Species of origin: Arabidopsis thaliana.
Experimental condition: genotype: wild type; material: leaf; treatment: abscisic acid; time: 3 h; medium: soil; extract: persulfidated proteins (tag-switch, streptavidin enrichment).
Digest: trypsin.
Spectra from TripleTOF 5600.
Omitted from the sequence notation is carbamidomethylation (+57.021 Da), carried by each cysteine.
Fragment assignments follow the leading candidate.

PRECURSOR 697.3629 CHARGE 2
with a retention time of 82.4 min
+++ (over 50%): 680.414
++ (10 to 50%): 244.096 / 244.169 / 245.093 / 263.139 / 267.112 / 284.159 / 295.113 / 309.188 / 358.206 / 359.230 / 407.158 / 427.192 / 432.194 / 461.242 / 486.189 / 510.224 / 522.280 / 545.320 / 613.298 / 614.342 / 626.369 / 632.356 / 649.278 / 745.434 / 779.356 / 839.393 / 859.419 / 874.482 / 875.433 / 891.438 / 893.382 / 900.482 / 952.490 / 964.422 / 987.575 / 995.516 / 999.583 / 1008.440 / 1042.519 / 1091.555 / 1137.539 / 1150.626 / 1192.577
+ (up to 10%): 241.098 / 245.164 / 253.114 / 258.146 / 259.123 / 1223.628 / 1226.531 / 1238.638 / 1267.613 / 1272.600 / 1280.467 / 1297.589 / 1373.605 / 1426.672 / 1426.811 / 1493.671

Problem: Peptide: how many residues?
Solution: It contains 12 residues.

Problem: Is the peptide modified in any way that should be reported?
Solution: No, nothing to report.

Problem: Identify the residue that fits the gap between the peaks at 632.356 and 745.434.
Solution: Difference 113.078, in line with leucine or isoleucine (L/I) (residue mass 113.084).

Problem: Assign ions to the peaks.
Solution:
y2 +PK	244.169
y5 +TSL	545.320
y6 +S	632.356
y7 +I	745.434
y8 +E	874.482
y9 +L	987.575
y10 +Y	1150.626
b2 +DQ	244.096
b3 +Y	407.158
b5 +LE	649.278
y6-H2O	614.342

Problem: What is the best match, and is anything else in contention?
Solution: DQYLEISTSLPK
Confidence: firm, 99%

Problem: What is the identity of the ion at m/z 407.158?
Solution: m/z 407.158 is b3: the first 3 residues (DQY), charge 1+.